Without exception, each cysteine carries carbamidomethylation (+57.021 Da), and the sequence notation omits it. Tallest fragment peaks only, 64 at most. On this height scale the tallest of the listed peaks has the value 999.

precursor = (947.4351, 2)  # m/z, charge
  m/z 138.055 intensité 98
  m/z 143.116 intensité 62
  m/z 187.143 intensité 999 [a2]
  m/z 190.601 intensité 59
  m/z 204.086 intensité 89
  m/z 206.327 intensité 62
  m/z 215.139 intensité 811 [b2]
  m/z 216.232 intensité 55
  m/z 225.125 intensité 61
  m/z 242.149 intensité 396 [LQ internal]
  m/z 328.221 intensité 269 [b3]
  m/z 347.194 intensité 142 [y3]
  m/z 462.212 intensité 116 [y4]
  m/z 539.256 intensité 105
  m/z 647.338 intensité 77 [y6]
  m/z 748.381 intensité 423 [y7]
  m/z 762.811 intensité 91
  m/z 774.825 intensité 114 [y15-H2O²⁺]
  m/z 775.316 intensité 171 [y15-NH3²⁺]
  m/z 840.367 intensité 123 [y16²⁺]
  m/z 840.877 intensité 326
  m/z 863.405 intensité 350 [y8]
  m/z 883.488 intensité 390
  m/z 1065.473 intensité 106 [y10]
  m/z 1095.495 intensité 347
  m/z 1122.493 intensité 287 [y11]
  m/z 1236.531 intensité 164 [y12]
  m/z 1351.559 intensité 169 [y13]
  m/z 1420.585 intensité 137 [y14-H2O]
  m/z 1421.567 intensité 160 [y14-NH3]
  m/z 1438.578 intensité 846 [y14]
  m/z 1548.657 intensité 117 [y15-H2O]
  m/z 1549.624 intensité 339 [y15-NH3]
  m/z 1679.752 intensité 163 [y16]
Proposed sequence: TILQSDNGSDDTGKDAEK
Est. probability: 0.99
Elemental formula: C75H124N22O35; Theoretical neutral mass: 1892.8599 Da; Cleavages seen: 12 of 17; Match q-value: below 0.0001; Protein: SERINC1_3 (MEDL_47464, A0A8S3TMB9); Measured neutral mass: 1892.856 Da; Residues the ladder does not order: T1-I2, S9-D10, G13-K14, A16-K18

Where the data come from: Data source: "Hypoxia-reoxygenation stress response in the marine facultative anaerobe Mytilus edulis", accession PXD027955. Biological source: Mytilus edulis. Digestive gland mitochondria; Pro-Q Diamond phosphoprotein enrichment; short SDS-PAGE, in-gel reduction, alkylation, trypsin digestion, StageTip cleanup; nano-LC reversed phase ESI-MS/MS on Q Exactive Plus, label-free. Experimental condition: material: digestive gland mitochondria; extract: phosphoprotein enrichment; treatment: hypoxia-reoxygenation (10 min anoxia, 15 min reoxygenation). The enzyme used for digestion was trypsin.